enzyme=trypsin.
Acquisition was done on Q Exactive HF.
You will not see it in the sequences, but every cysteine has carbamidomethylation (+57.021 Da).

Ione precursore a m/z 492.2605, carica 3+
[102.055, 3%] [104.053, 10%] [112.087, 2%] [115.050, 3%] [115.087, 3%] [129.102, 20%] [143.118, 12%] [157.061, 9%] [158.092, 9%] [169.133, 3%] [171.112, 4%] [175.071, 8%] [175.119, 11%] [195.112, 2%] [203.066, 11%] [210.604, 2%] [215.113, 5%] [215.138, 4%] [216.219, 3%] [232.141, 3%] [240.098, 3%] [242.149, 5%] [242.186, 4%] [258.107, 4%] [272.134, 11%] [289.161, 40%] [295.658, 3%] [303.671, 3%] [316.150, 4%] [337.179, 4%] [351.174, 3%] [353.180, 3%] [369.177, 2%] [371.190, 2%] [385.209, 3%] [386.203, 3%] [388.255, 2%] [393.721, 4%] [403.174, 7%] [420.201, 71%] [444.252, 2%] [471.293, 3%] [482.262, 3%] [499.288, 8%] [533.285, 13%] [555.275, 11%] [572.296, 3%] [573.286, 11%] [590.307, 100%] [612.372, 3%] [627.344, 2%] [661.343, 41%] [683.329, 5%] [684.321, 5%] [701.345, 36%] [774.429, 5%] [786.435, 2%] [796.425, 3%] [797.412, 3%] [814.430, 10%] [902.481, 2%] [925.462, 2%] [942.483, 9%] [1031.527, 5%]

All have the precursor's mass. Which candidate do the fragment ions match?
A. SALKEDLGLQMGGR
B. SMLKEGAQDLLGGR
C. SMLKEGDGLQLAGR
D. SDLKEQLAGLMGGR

Answer: D

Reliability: 99%
Annotation:
102.055,imm. E
104.053,imm. M
112.087,imm. R-NH3
115.050,internal GG
143.118,internal GL-CO
158.092,y1-NH3
171.112,internal GL
175.071,a2
175.119,y1
203.066,b2
210.604,y4^2+
215.113,y2-NH3
232.141,y2
240.098,internal EQ-H2O
242.149,internal QL
242.186,internal LK
258.107,internal EQ
272.134,y3-NH3
289.161,y3
295.658,y6^2+
316.150,b3
351.174,b6^2+
353.180,internal EQL-H2O
371.190,internal EQL
386.203,internal KEQ
403.174,y4-NH3
420.201,y4
499.288,internal LKEQ
533.285,y5
555.275,b5-H2O
573.286,b5
590.307,y6
661.343,y7
683.329,b6-H2O
684.321,b6-NH3
701.345,b6
774.429,y8
786.435,a7
796.425,b7-H2O
814.430,b7
902.481,y9
925.462,b9-NH3
942.483,b9
1031.527,y10